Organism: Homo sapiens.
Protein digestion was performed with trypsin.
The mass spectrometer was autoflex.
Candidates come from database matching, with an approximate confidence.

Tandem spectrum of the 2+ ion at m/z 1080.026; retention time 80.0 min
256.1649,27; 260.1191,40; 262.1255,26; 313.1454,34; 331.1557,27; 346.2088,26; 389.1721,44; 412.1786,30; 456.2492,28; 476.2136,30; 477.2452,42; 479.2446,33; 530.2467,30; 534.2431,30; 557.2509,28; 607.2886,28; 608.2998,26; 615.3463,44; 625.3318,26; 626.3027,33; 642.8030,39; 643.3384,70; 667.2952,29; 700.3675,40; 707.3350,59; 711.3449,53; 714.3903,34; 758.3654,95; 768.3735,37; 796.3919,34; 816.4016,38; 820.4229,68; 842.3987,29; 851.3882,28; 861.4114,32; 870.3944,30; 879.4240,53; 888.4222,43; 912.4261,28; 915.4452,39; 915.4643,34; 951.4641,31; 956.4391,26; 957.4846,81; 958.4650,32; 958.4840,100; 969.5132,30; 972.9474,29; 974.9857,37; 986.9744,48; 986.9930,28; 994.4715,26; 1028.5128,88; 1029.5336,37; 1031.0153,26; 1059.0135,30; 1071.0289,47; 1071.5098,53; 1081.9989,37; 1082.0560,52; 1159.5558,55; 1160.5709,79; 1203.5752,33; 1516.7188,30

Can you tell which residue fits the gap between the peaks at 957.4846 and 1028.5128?
The spacing of 71.0282 matches alanine (A), whose residue mass is 71.0371.

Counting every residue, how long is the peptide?
20 residues.

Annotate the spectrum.
346.2088 (y3), 477.2452 (y4), 707.3350 (y6), 820.4229 (y7), 957.4846 (y8), 1028.5128 (y9), 1159.5558 (y10), 1516.7188 (y13), 879.4240 (y15 2+), 260.1191 (b3), 331.1557 (b4), 530.2467 (b6), 643.3384 (b7), 758.3654 (b8), 313.1454 (b4-H2O), 625.3318 (b7-H2O), 626.3027 (b7-NH3), 870.3944 (b9-NH3), 768.3735 (b15-H2O 2+), 615.3463 (a7), 1071.0289 (precursor-H2O 2+), 1071.5098 (precursor-NH3 2+)

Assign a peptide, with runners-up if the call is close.
TSAAAQLDELMAHLTEMQAK [confident]

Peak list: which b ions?
b3, b4, b6, b7 and b8.